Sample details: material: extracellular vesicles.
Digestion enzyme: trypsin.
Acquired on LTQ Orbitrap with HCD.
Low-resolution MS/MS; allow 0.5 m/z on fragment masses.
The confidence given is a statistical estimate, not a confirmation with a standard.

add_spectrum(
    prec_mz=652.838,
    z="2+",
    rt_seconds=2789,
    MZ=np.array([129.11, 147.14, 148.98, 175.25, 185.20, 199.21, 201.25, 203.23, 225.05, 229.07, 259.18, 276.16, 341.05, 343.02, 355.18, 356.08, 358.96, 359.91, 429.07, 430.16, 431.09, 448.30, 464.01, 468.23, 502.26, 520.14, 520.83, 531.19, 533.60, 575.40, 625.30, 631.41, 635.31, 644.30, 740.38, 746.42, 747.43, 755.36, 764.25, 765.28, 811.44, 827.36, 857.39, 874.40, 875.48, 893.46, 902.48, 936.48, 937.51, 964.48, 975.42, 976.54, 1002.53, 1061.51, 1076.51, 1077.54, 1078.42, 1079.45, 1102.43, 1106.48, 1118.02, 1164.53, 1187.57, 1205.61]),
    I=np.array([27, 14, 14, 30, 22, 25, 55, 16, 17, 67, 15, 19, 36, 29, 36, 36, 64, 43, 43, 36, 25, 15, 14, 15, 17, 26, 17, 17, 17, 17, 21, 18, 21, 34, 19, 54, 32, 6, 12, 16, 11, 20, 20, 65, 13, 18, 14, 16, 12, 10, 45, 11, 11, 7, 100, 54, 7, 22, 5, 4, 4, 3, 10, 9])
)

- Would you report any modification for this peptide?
  No, there is none to report.

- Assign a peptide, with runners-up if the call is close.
  VETTQDELLTR (secure, 99%)

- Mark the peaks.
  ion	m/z
y1	175.25
y2	276.16
y4	502.26
y5	631.41
y6	746.42
y7	874.40
y8	975.42
y9	1076.51
y10	1205.61
b2	229.07
y2-NH3	259.18
y7-NH3	857.39
y10-H2O	1187.57
a2	201.25
a10	1102.43
y6 isotope	747.43
y7 isotope	875.48
y8 isotope	976.54
y9 isotope	1077.54

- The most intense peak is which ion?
  The peak at m/z 1076.51 is the ion y9, which here means the last 9 residues (TTQDELLTR), charge 1+.